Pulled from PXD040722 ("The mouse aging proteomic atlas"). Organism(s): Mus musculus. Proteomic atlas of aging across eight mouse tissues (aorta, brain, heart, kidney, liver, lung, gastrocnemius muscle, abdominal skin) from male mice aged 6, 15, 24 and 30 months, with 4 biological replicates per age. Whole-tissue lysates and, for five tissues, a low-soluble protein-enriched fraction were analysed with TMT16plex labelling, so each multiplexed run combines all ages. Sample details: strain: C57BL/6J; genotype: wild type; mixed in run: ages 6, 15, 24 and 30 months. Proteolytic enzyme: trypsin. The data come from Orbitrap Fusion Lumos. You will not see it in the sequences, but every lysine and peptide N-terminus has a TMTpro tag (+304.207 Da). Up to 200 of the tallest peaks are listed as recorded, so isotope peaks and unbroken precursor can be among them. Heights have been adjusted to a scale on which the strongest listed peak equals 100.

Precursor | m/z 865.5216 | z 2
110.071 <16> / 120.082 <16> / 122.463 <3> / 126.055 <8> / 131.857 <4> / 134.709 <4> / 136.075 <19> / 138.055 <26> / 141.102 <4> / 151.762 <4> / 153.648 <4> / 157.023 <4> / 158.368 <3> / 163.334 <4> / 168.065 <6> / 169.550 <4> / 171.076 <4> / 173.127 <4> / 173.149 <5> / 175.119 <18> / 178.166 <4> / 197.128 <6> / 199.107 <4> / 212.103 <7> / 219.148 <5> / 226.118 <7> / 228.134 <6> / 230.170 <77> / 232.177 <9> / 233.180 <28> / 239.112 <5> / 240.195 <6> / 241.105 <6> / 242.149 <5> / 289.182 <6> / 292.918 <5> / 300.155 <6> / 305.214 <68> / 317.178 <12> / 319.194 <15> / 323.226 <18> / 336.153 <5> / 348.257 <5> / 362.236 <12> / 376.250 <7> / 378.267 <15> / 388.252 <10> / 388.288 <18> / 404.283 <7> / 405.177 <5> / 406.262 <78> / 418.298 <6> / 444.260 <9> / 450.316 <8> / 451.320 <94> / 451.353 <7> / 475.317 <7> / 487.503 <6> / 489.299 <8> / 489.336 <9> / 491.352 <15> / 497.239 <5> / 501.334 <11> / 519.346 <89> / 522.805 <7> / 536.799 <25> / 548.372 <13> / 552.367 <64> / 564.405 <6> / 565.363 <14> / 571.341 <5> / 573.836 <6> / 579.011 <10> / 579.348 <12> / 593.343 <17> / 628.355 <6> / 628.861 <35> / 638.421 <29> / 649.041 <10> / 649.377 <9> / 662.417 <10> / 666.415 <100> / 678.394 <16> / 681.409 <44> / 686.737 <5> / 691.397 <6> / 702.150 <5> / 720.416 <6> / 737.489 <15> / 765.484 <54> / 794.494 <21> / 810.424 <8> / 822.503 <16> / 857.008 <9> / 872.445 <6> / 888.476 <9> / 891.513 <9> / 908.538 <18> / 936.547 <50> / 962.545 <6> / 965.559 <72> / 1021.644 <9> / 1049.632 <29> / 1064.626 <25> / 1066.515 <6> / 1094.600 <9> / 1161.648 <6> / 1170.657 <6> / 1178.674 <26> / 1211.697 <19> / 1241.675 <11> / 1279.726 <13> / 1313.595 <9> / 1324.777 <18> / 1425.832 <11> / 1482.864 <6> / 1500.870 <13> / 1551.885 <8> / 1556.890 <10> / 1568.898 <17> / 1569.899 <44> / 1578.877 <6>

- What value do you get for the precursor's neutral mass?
  By the relation M = (m/z − 1.00728) × 2, M is 1729.029 Da.

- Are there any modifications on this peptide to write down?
  Modifications to report: none.

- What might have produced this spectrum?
  TLFVGNLETK
Estimated probability: 99%

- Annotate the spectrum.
  * 120.082 = immonium F
* 228.134 = internal-NL
* 305.214 = intact tag
* 378.267 = a1
* 406.262 = b1
* 451.320 = y1
* 491.352 = a2
* 501.334 = b2-H2O
* 519.346 = b2
* 552.367 = y2
* 638.421 = a3
* 666.415 = b3
* 681.409 = y3
* 737.489 = a4
* 765.484 = b4
* 794.494 = y4
* 822.503 = b5
* 857.008 = parent-NH3(2+)
* 891.513 = y5-NH3
* 908.538 = y5
* 936.547 = b6
* 965.559 = y6
* 1049.632 = b7
* 1064.626 = y7
* 1161.648 = b8-NH3
* 1178.674 = b8
* 1211.697 = y8
* 1279.726 = b9
* 1324.777 = y9

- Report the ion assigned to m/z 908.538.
  The ion y5 gives the peak at m/z 908.538; it corresponds to the last 5 residues (NLETK), charge 1+.

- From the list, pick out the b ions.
  b1, b2, b3, b4, b5, b6, b7, b8 and b9.

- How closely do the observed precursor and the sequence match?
  +0.9 ppm, based on a calculated m/z of 865.5208.